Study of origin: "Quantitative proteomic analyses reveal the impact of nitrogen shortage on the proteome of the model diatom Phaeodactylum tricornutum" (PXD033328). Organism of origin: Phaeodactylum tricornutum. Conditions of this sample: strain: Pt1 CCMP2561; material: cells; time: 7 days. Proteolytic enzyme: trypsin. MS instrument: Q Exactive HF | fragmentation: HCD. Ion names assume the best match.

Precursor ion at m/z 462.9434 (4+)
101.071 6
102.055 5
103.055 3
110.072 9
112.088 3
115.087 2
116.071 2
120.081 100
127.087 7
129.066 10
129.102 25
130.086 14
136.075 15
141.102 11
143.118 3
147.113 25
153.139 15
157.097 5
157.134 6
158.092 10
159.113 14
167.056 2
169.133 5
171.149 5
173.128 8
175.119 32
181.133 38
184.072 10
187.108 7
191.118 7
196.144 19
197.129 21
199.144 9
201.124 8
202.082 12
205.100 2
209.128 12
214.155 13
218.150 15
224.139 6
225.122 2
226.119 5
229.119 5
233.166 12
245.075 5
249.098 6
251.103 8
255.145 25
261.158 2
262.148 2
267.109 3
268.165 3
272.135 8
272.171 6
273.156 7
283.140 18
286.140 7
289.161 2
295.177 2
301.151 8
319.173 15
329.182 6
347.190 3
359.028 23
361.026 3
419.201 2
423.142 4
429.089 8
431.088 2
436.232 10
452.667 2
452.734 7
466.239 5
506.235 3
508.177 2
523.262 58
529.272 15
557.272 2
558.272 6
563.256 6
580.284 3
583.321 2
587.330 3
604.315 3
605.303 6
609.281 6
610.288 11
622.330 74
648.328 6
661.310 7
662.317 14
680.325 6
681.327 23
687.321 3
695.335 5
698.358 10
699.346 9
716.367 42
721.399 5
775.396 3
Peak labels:
- y1 +R, 175.119
- y2 +S, 262.148
- y3 +G, 319.173
- y4 +F, 466.239
- y5 +N, 580.284
- b2 +EH, 267.109
- y1-NH3, 158.092
- y5-NH3, 563.256
- b2-H2O, 249.098
- b7-H2O^2, 423.142
- a1, 102.055
- Imm-H, 110.072
- Imm-R-NH3, 112.088
- Imm-F, 120.081
Matches:
1. EHDDNHDSTFANFGSR [strong, 90%]
Modified residues: none | Molecular formula: C76H105N25O30 | Precursor mass error: -0.8 ppm | Protein's organism: Phaeodactylum tricornutum